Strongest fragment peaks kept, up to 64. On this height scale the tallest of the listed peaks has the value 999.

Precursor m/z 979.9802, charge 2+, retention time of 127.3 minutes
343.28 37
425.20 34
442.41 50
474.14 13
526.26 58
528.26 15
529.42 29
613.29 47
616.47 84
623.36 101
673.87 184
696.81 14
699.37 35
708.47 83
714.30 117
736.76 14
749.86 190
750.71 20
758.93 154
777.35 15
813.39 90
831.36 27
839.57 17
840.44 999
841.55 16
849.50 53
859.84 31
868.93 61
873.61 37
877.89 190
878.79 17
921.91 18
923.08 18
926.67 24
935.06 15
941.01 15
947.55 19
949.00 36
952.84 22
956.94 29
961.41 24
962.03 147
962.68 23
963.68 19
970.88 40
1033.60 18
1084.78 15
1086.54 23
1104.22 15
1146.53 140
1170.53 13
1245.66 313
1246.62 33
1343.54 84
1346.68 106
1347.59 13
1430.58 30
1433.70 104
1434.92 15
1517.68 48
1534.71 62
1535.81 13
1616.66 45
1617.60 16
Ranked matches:
1. [TMT6plex]-LVSSPC[Carbamidomethyl]C[Carbamidomethyl]IVTSTYGW, 0.99
Molecular formula: C84[13C]4H136N19[15N]O26S2
Calculated monoisotopic mass: 1957.9481 Da
Precursor mass error: -1.1 ppm
Intensity explained: 37%
Bonds covered: 10 of 14
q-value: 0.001
Cleavage: one end was not made by the enzyme
Peak labels:
* 343.28 = b1
* 425.20 = y3
* 442.41 = b2
* 526.26 = y4
* 529.42 = b3
* 613.29 = y5
* 616.47 = b4
* 714.30 = y6
* 813.39 = y7
* 873.61 = b6
* 970.88 = prec-H2O++
* 1086.54 = y9
* 1146.53 = b8
* 1245.66 = b9
* 1343.54 = y11
* 1346.68 = b10
* 1347.59 = b10 M+1
* 1430.58 = y12
* 1433.70 = b11
* 1517.68 = y13
* 1534.71 = b12
* 1535.81 = b12 M+1
* 1616.66 = y14
* 1617.60 = y14 M+1

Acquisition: The sample was taken from Homo sapiens. The sample: fraction: 18. Cleavage enzyme: trypsin. MS instrument: Orbitrap Fusion Lumos | fragmentation: CID. Fragments were measured at unit resolution, so match them within 0.5 m/z.